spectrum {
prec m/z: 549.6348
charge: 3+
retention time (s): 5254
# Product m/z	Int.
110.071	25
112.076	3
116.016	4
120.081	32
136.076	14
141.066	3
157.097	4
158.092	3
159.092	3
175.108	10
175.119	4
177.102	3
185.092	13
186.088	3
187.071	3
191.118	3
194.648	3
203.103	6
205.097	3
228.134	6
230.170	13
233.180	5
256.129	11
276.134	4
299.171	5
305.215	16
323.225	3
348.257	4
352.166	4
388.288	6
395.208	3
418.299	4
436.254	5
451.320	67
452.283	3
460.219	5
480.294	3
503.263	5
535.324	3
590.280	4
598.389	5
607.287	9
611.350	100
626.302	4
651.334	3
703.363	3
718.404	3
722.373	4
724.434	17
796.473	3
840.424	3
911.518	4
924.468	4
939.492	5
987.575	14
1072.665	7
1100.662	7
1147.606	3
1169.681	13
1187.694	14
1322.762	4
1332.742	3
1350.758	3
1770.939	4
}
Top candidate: TTAFGFLNALC(cam)K(tmtpro) - 0.90
Formula: C69[13C]7H120N16[15N]2O20S; Theoretical neutral mass: 1645.8823 Da; Mass error: +0.2 ppm; Intensity explained: 57%; Backbone bonds with an ion: 4 of 11; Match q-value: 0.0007; Protein match: Synaptic vesicle glycoprotein 2A (Sv2a, Q02563); Neutral mass: 1645.883 Da; Order taken from the database: A3-A9
Fragment ions: 611.350: y2+ | 451.320: y1+ | 120.081: immonium F | 724.434: y3+ | 305.215: cleaved tag | 185.092: b2-H2O+ | 256.129: b3-H2O+ | 175.108: a2+ | 607.287: b6-H2O+ | 203.103: b2+ | 228.134: internal LN | 299.171: internal LNA | 460.219: b5-H2O+ | 276.134: internal AFG | 352.166: internal FGF | 158.092: internal NA-CO | 205.097: internal FG | 177.102: internal FG-CO | 186.088: internal NA

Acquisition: Species of origin: Rattus norvegicus. Sample details: material: hippocampus; time: young adult (8 weeks old at start); tmt mix: ethanol gavage and water gavage rats; fraction: 16. Digestion was done with trypsin. Data were collected on Q Exactive HF.